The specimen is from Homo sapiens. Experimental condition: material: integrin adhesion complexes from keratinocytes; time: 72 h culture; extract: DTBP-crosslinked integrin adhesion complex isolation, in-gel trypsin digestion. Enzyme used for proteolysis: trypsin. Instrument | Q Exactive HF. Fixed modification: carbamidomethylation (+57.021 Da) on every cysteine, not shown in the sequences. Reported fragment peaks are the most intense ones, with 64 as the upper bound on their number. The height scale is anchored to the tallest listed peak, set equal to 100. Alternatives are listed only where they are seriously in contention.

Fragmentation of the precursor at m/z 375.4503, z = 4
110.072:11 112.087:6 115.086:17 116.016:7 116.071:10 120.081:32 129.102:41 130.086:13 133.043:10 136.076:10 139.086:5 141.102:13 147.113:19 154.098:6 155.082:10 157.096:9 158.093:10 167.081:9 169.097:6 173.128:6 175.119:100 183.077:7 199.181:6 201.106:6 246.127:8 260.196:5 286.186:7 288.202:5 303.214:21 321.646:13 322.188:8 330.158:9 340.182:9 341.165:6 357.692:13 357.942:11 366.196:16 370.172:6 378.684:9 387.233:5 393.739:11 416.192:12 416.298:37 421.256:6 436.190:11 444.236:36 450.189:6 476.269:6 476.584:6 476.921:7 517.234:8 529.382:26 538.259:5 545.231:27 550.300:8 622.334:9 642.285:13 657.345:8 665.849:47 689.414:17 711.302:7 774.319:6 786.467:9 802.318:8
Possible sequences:
  APSGRDEPCLLKR	secure, 99%
PTMs: only the fixed ones | Elemental formula: C62H107N21O20S | Calculated monoisotopic mass: 1497.7722 Da | Precursor error: -0.1 ppm | Explained intensity: 50% | Backbone bonds with an ion: 9 of 12 | Organism: Homo sapiens | Precursor neutral mass: 1497.772 Da
Peak identities:
110.072 11 none
112.087 6 R-NH3 immonium
115.086 17 none
116.016 7 none
116.071 10 none
120.081 32 none
129.102 41 none
130.086 13 none
133.043 10 C(cam) immonium
136.076 10 none
139.086 5 none
141.102 13 a2+
147.113 19 none
154.098 6 none
155.082 10 none
157.096 9 none
158.093 10 y1-NH3+
167.081 9 none
169.097 6 b2+
173.128 6 none
175.119 100 y1+
183.077 7 none
199.181 6 none
201.106 6 none
246.127 8 none
260.196 5 none
286.186 7 y2-NH3+
288.202 5 none
303.214 21 y2+
321.646 13 none
322.188 8 none
330.158 9 none
340.182 9 none
341.165 6 none
357.692 13 y12++++
357.942 11 y12++++ isotope
366.196 16 none
370.172 6 none
378.684 9 none
387.233 5 none
393.739 11 y6++
416.192 12 internal SGRD
416.298 37 y3+
421.256 6 none
436.190 11 none
444.236 36 y11+++
450.189 6 none
476.269 6 none
476.584 6 y12+++
476.921 7 y12+++ isotope
517.234 8 none
529.382 26 y4+
538.259 5 none
545.231 27 none
550.300 8 none
622.334 9 y10++
642.285 13 internal PSGRDE
657.345 8 none
665.849 47 y11++
689.414 17 y5+
711.302 7 none
774.319 6 none
786.467 9 y6+
802.318 8 none